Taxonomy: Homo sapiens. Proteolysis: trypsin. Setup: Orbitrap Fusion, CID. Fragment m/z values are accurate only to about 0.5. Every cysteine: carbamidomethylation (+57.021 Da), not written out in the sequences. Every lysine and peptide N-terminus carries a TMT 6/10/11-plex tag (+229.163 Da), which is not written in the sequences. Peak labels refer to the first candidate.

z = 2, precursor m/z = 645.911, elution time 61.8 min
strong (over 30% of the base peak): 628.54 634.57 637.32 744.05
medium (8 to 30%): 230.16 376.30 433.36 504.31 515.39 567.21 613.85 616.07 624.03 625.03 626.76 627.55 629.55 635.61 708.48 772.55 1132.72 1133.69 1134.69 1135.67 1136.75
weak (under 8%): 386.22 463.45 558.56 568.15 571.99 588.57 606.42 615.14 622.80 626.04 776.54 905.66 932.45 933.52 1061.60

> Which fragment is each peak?
  376.30 y1+
  463.45 y2+
  776.54 y5+
  905.66 y6+
  386.22 b1+
  515.39 b2+
  558.56 y3-H2O+
  588.57 a3+
  637.32 p-H2O++

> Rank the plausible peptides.
- RETVISK: probable, 90%